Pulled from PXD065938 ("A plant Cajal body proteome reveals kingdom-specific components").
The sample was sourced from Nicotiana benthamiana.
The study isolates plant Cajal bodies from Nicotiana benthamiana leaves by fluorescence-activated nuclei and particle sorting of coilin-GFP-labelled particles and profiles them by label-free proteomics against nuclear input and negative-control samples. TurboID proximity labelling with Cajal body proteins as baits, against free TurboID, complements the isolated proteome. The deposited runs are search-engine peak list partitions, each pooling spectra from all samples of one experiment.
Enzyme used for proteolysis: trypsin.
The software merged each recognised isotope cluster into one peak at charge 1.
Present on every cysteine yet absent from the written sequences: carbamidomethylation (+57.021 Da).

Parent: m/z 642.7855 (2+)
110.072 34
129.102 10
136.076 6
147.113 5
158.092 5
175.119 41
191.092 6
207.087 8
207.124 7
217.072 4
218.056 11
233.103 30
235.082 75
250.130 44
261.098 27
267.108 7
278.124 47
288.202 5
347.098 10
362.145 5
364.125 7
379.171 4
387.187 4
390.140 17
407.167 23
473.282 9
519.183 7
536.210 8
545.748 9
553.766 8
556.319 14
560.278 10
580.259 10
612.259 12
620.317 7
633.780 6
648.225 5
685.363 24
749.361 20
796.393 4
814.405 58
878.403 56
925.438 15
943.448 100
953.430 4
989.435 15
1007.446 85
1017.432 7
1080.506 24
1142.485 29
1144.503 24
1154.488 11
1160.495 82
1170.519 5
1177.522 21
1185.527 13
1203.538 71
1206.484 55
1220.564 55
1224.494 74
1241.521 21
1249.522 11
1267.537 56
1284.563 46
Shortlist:
- (+26)-NHEEEM(ox)NALR (very likely)
PTMs: an acetaldehyde adduct on the N-terminus and oxidation on M6; Matched intensity: 49%; Bond coverage: 8 of 9; Neutral mass: 1283.556 Da; Order not fixed by the main ion series: N7-A8
Assigned peaks:
m/z 175.12: y1+
m/z 288.20: y2+
m/z 473.28: y4+
m/z 620.32: y5+
m/z 749.36: y6+
m/z 878.40: y7+
m/z 1007.45: y8+
m/z 1144.50: y9+
m/z 278.12: b2+
m/z 407.17: b3+
m/z 536.21: b4+
m/z 158.09: y1-NH3+
m/z 556.32: y5-CH4SO+
m/z 685.36: y6-CH4SO+
m/z 814.41: y7-CH4SO+
m/z 943.45: y8-CH4SO+
m/z 989.44: y8-H2O+
m/z 1080.51: y9-CH4SO+
m/z 261.10: b2-NH3+
m/z 390.14: b3-NH3+
m/z 519.18: b4-NH3+
m/z 648.23: b5-NH3+
m/z 250.13: a2+
m/z 379.17: a3+
m/z 633.78: prec-H2O++
m/z 1284.56: prec+
m/z 110.07: imm H